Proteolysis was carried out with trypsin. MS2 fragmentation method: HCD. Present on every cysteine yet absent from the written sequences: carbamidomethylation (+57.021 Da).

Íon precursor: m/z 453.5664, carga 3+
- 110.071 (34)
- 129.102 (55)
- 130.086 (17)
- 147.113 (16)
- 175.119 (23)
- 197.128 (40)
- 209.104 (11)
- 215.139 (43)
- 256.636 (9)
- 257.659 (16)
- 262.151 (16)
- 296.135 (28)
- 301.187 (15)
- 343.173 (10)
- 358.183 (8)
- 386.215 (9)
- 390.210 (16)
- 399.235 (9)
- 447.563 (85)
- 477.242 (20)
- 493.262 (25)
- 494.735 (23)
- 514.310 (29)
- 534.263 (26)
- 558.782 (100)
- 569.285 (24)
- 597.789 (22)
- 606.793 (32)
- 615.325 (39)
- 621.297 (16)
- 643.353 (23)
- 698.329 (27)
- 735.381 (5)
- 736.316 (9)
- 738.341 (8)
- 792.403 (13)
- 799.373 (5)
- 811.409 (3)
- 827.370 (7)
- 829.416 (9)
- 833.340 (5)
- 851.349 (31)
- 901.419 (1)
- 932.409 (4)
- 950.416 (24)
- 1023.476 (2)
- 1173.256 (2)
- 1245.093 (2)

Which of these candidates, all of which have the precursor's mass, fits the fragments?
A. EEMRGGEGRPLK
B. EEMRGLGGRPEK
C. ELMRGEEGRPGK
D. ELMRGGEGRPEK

C, sequence ELMRGEEGRPGK. Matches among the b and y ions: 3 for A, 4 for B, 10 for C and 7 for D.

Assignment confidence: secure, 99%
Ions assigned:
558.782 y10^2
447.563 parent-18^3
129.102 y1-18
215.139 a2
615.325 y11^2
606.793 b11^2
514.310 y5
698.329 b6-18
493.262 y9^2
569.285 b5-18
643.353 y6
597.789 b11-18^2
130.086 y1-17
147.113 y1
257.659 y5^2
301.187 y3
343.173 int(RGE)
829.416 y8
256.636 b4-18^2
827.370 b7-18
811.409 y8-18